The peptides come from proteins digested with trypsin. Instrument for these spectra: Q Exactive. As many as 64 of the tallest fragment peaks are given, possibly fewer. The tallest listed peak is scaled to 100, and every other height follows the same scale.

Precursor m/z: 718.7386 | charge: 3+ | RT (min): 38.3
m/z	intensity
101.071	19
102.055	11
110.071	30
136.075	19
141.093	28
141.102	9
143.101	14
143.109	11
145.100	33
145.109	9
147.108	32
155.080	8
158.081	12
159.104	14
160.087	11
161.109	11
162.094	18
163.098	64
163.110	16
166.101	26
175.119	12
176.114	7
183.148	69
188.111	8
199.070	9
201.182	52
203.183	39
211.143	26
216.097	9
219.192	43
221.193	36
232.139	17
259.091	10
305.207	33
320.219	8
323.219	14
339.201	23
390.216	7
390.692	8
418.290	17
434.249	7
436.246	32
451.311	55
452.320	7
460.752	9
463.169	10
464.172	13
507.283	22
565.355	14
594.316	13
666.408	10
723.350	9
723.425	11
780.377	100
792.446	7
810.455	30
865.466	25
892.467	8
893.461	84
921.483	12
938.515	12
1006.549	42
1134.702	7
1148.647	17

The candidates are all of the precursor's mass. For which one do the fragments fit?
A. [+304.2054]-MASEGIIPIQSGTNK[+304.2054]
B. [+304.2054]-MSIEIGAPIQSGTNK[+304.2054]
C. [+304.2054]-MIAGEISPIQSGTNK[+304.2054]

(A)

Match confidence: confident, 99%
Peak assignments: 451.311 y1 | 565.355 y2 | 666.408 y3 | 723.425 y4 | 810.455 y5 | 938.515 y6 | 1148.647 y8 | 436.246 b1 | 507.283 b2 | 594.316 b3 | 723.350 b4 | 780.377 b5 | 893.461 b6 | 1006.549 b7 | 792.446 y5-H2O | 921.483 y6-NH3 | 460.752 y6-H2O(2+) | 865.466 a6 | 339.201 internal-PIQ | 101.071 immonium Q | 102.055 immonium E | 305.207 tag ion